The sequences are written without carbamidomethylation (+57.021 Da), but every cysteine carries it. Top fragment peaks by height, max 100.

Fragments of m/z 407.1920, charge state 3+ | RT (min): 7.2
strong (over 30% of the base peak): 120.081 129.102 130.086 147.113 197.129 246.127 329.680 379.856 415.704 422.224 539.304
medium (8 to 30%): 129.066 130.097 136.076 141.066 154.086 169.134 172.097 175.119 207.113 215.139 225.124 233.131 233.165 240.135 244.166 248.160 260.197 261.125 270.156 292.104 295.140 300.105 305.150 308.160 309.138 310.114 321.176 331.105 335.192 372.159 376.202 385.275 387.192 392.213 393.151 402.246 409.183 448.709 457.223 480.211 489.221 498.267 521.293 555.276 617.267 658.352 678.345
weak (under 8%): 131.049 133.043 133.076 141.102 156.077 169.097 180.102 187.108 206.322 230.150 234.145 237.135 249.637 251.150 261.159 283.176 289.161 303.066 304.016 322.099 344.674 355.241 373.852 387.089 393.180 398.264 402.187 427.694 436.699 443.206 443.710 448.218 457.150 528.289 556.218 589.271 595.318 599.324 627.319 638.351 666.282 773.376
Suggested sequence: ELM[+15.9949]GDHVSSTK
Match confidence: secure
Modified residues: oxidation on M3
Molecular formula: C49H82N14O20S
Calculated monoisotopic mass: 1218.5551 Da
Matched intensity: 41%
Backbone bonds with an ion: 9 of 10
Species: Homo sapiens
Residues the ladder does not order: E1-L2
Fragment matches:
m/z 147.113: y1
m/z 248.160: y2
m/z 335.192: y3
m/z 422.224: y4
m/z 521.293: y5
m/z 658.352: y6
m/z 329.680: y6 2+
m/z 773.376: y7
m/z 387.192: y7 2+
m/z 415.704: y8 2+
m/z 489.221: y9 2+
m/z 129.102: y1-H2O
m/z 130.086: y1-NH3
m/z 230.150: y2-H2O
m/z 457.223: y9-CH4SO 2+
m/z 480.211: y9-H2O 2+
m/z 225.124: b2-H2O
m/z 372.159: b3-H2O
m/z 215.139: a2
m/z 310.114: int(GDH)
m/z 409.183: int(GDHV)
m/z 457.150: int(M[+15.9949]GDH)

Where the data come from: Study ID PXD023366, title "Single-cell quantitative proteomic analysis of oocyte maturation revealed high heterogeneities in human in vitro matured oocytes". The sample is from Homo sapiens. The sample: material: oocyte (single cell); time: metaphase II; treatment: in vitro maturation. Protein digestion was performed with trypsin. Mass spectrometer Q Exactive HF, fragmentation HCD.